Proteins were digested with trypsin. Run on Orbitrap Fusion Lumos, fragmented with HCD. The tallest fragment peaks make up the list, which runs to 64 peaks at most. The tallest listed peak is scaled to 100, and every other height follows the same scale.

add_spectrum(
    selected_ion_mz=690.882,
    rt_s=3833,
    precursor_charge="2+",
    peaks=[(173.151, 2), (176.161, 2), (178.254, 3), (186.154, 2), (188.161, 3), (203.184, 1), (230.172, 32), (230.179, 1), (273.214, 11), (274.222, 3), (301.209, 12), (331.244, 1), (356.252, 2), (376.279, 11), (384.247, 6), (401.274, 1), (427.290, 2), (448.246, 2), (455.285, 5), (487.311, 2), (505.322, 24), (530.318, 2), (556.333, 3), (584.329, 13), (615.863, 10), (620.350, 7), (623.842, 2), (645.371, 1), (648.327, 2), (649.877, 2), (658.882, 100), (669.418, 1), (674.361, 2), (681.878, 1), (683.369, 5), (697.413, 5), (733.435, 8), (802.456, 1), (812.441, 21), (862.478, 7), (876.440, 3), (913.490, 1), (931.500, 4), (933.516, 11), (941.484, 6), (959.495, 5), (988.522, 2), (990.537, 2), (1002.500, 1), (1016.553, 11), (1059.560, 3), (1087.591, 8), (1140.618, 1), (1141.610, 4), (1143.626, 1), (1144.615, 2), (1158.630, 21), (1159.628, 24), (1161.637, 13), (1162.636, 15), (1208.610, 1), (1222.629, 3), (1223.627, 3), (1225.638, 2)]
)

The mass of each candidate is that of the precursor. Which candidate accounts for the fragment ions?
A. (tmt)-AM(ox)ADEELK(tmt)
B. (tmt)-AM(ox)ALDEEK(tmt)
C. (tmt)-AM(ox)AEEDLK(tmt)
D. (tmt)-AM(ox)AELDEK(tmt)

D, i.e. (tmt)-AM(ox)AELDEK(tmt). Matches (b and y ions) = 5 for A, 7 for B, 7 for C and 10 for D.

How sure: 99%
Ion assignments:
376.279	y1
505.322	y2
620.350	y3
733.435	y4
862.478	y5
933.516	y6
301.209	b1
448.246	b2
648.327	b4
876.440	b6
487.311	y2-H2O
1016.553	y7-CH4SO
384.247	b2-CH4SO
455.285	b3-CH4SO
584.329	b4-CH4SO
697.413	b5-CH4SO
812.441	b6-CH4SO
941.484	b7-CH4SO
273.214	a1
658.882	precursor-CH4SO^2+
681.878	precursor-H2O^2+
230.172	tag ion